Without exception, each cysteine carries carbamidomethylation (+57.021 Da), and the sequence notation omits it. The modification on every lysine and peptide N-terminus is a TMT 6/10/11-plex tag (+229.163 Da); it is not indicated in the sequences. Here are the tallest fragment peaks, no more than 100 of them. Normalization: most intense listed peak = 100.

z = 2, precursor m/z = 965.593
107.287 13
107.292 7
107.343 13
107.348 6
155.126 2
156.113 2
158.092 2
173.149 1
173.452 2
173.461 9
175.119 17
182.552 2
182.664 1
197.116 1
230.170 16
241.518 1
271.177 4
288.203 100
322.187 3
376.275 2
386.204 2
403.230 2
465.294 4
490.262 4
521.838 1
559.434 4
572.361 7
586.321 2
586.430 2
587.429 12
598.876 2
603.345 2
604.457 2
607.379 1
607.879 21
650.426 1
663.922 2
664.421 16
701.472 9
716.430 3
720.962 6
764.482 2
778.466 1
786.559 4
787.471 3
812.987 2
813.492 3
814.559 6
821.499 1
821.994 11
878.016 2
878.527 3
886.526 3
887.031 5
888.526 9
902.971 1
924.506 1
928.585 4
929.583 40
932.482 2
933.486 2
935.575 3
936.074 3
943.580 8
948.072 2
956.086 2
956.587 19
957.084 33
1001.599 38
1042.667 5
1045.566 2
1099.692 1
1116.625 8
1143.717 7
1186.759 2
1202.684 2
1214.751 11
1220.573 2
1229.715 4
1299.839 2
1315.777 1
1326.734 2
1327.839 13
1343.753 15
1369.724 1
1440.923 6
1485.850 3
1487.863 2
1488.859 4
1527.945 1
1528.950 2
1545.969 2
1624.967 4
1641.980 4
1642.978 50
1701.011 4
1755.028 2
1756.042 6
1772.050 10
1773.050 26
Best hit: KNIDLTAIISDLR
Match probability: 99%
Identified fragments: y(1)-17 (158.092), y(1) (175.119), cleaved tag (230.170), y(2)-17 (271.177), y(2) (288.203), y(3)-17 (386.204), y(3) (403.230), y(4) (490.262), a(1) (559.434), b(6)(2+) (572.361), y(5)-17 (586.321), b(1) (587.429), b(7)-18(2+) (598.876), y(5) (603.345), b(7)(2+) (607.879), b(8)(2+) (664.421), b(2) (701.472), y(6) (716.430), b(9)(2+) (720.962), b(10)(2+) (764.482), a(3) (786.559), y(7) (787.471), b(11)-18(2+) (812.987), b(11)-18(2+) M+1 (813.492), b(3) (814.559), b(11)(2+) (821.994), b(12)(2+) (878.527), b(4) (929.583), parent-18(2+) (956.587), parent-17(2+) (957.084), y(9) (1001.599), b(5) (1042.667), y(10) (1116.625), b(6) (1143.717), a(7) (1186.759), b(7) (1214.751), y(11) (1229.715), a(8) (1299.839), y(12)-17 (1326.734), b(8) (1327.839), y(12) (1343.753), b(9) (1440.923), b(10) (1527.945), b(10) M+1 (1528.950), b(11)-18 (1624.967), b(11) (1642.978)

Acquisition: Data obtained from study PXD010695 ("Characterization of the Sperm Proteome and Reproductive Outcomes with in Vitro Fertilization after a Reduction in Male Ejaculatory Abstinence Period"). The sample material stems from Homo sapiens. Enzyme used for proteolysis: trypsin. MS/MS on Orbitrap Fusion, fragmentation by HCD.